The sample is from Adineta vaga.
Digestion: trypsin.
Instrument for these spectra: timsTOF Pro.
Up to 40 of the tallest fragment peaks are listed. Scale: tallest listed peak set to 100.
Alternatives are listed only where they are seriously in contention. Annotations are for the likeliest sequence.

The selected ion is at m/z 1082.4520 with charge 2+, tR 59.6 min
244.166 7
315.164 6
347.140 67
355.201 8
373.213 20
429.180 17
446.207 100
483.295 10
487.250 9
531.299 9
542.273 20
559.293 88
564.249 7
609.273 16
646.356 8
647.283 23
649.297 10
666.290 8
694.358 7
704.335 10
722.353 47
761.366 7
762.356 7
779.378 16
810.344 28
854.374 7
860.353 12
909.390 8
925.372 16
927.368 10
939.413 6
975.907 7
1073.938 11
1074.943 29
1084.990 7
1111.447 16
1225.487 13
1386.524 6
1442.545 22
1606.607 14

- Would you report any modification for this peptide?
  Yes. Present: carbamidomethylation on C8 and carbamidomethylation on C13.

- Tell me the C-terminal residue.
  Lysine, symbol K.

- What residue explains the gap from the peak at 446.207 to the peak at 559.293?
  The residue mass of leucine or isoleucine (L/I) is 113.084, which matches the gap of 113.086.

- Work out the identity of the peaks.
  y2 (244.166) | y3 (373.213) | y4 (487.250) | y5 (647.283) | y6 (810.344) | y7 (925.372) | y8 (1111.447) | y9 (1225.487) | y11 (1442.545) | y14 2+ (909.390) | b3 (347.140) | b4 (446.207) | b5 (559.293) | b6 (722.353) | b7 (779.378) | b8 (939.413) | y3-H2O (355.201) | b4-NH3 (429.180) | b5-NH3 (542.273) | b6-H2O (704.335) | b7-H2O (761.366) | b7-NH3 (762.356) | a5 (531.299) | a6 (694.358) | precursor-NH3 2+ (1073.938)

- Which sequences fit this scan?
  TNMVIYGC(cam)NWDYC(cam)NEPK
Assignment confidence: 99%

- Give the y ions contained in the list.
  y2, y3, y4, y5, y6, y7, y8, y9, y11 and y14.

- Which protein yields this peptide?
  Sodefrin repeats A (B3G3Z6), residues 1402 to 1418.

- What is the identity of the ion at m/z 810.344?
  m/z 810.344 is due to y6, that is, the last 6 residues (YCNEPK), charge 1+.